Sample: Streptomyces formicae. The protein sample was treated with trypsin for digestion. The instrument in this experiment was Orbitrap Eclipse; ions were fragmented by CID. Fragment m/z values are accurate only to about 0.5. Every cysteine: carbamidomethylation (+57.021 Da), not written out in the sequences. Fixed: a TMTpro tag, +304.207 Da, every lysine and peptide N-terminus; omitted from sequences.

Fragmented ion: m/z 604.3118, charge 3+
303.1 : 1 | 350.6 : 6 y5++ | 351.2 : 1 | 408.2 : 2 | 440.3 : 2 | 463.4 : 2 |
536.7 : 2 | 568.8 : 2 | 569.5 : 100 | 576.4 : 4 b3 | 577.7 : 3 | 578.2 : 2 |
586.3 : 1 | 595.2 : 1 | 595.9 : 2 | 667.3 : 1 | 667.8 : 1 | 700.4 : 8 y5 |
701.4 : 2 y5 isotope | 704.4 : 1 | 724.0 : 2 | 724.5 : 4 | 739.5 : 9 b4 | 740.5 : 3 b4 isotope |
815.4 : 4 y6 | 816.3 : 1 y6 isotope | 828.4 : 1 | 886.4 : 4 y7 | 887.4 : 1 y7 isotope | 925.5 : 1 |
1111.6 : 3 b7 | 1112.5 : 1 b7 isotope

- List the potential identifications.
  GLTYWADPYHQR
Confidence in the match: confident

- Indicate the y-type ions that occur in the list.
  y5, y6 and y7.

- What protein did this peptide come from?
  Glyoxalase/Bleomycin resistance protein/dioxygenase domain (KY5_5086c, A0A291QF46), residues 83 to 94.